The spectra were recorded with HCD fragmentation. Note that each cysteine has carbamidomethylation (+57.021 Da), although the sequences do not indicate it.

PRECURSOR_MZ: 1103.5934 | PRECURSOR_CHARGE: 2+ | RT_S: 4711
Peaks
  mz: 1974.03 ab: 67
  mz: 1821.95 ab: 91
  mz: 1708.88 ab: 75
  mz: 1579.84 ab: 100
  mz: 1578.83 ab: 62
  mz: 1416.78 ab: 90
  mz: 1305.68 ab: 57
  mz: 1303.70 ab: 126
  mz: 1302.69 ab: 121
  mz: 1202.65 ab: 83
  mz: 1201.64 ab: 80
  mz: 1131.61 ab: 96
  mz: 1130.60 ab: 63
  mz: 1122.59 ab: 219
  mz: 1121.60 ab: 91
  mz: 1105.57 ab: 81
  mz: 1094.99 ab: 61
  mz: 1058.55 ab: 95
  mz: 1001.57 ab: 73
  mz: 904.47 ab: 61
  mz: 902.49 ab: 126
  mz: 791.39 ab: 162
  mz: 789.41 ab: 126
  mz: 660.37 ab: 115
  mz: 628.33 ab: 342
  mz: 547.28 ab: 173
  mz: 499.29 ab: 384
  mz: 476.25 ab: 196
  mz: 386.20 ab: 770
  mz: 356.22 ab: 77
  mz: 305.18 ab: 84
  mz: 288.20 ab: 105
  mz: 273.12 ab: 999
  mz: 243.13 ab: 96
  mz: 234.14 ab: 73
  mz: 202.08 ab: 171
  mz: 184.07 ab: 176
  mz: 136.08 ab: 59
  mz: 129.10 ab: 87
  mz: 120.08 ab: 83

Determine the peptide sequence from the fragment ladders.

The 2+ precursor at m/z 1103.5934 corresponds to a neutral mass of 2205.172 Da.

The y series is read from the C-terminus and starts from water plus a proton (19.018):
y2 234.14: +215.12 = a gap that may be K + S (this step gives no order)
y3 305.18: +71.04 = A
y5 476.25: +171.07 = a gap that may be G + N (this step gives no order)
y6 547.28: +71.03 = A
y7 660.37: +113.09 = L/I
y8 789.41: +129.04 = E
y9 902.49: +113.08 = L/I
y10 1001.57: +99.08 = V
y11 1130.60: +129.03 = E
y12 1201.64: +71.04 = A
y13 1302.69: +101.05 = T
y15 1578.83: +276.14 = a gap that may be L/I + Y (this step gives no order)
Last y -> MH+ (whole peptide): 627.35 = residues left unassigned

In the b series, reading runs from the N-terminus and begins at a proton (1.007):
b2 202.08: +201.07 = a gap that may be N + S (this step gives no order)
b3 273.12: +71.04 = A
b4 386.20: +113.08 = L/I
b5 499.29: +113.09 = L/I
b6 628.33: +129.04 = E
b7 791.39: +163.06 = Y
b8 904.47: +113.08 = L/I

These steps get as far as (201.07 Da)ALLEYLTAEVLELA(171.07 Da)A(215.12 Da), leaving the gaps open. L = Leu or Ile.

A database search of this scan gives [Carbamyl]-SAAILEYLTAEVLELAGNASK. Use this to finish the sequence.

Gap 201.07 -> [Carbamyl]-SA (201.075)
Gap 171.07 -> GN (171.064)
Gap 215.12 -> SK (215.127)
Peptide mass: 2205.153 Da (calculated).

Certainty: 0.99
Labelled peaks: 234.14: y(2)+; 305.18: y(3)+; 476.25: y(5)+; 547.28: y(6)+; 660.37: y(7)+; 789.41: y(8)+; 902.49: y(9)+; 1001.57: y(10)+; 1130.60: y(11)+; 1201.64: y(12)+; 1302.69: y(13)+; 1578.83: y(15)+; 202.08: b(2)+; 273.12: b(3)+; 386.20: b(4)+; 499.29: b(5)+; 628.33: b(6)+; 791.39: b(7)+; 904.47: b(8)+; 129.10: y(1)-H2O+; 184.07: b(2)-H2O+; 1058.55: b(10)-H2O+; 243.13: int LE; 356.22: int ILE; 136.08: Y immonium; 1202.65: y(12)+ M+1; 1303.70: y(13)+ M+1; 1579.84: y(15)+ M+1